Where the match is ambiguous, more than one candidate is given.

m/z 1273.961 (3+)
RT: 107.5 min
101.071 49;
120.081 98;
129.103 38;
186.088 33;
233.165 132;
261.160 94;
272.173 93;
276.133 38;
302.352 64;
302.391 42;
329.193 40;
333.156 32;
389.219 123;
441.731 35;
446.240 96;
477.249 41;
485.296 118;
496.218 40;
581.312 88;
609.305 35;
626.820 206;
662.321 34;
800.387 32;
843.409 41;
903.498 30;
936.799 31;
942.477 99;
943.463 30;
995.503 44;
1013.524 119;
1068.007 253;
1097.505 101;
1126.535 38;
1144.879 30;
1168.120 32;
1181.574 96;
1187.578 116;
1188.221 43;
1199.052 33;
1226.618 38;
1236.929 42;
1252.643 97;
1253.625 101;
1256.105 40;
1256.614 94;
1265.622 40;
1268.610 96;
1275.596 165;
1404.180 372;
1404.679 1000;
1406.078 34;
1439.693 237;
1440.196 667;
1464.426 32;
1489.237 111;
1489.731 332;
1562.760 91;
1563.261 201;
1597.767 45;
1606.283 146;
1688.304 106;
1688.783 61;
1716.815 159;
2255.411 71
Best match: IFQGYSFVAPSILFDHNNAVMTDGLEAPGAGDRPGR
Probability: 90%
Formula: C170H255N47O52S
Calculated mass: 3818.8475 Da
Residues whose order the peaks leave open: I1-F2, P10-L13, F14-D15, H16-V20, M21-D23, G24-E26, P28-D32, P34-R36
Ions assigned:
101.071 49 [imm. Q];
120.081 98 [imm. F];
129.103 38 [n/a];
186.088 33 [internal QG];
233.165 132 [a2];
261.160 94 [b2];
272.173 93 [n/a];
276.133 38 [internal FQ];
302.352 64 [n/a];
302.391 42 [n/a];
329.193 40 [y3];
333.156 32 [internal FQG];
389.219 123 [b3];
441.731 35 [y9++];
446.240 96 [b4];
477.249 41 [y10++];
485.296 118 [y4];
496.218 40 [internal FQGY];
581.312 88 [a5];
609.305 35 [b5];
626.820 206 [y13++];
662.321 34 [n/a];
800.387 32 [y16++];
843.409 41 [b7];
903.498 30 [n/a];
936.799 31 [n/a];
942.477 99 [b8];
943.463 30 [n/a];
995.503 44 [b9-H2O];
1013.524 119 [b9];
1068.007 253 [y21++];
1097.505 101 [n/a];
1126.535 38 [n/a];
1144.879 30 [n/a];
1168.120 32 [n/a];
1181.574 96 [n/a];
1187.578 116 [n/a];
1188.221 43 [n/a];
1199.052 33 [y23++];
1226.618 38 [n/a];
1236.929 42 [n/a];
1252.643 97 [y13];
1253.625 101 [n/a];
1256.105 40 [n/a];
1256.614 94 [n/a];
1265.622 40 [n/a];
1268.610 96 [n/a];
1275.596 165 [b23-H2O++];
1404.180 372 [y27++];
1404.679 1000 [y27++ isotope];
1406.078 34 [n/a];
1439.693 237 [y28++];
1440.196 667 [y28++ isotope];
1464.426 32 [n/a];
1489.237 111 [y29++];
1489.731 332 [y29++ isotope];
1562.760 91 [y30++];
1563.261 201 [y30++ isotope];
1597.767 45 [y31-NH3++];
1606.283 146 [y31++];
1688.304 106 [n/a];
1688.783 61 [n/a];
1716.815 159 [n/a];
2255.411 71 [n/a]

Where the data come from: Source organism: Homo sapiens. The sample: material: cultured breast cancer cells. Proteolytic enzyme: trypsin. Frag. method: HCD.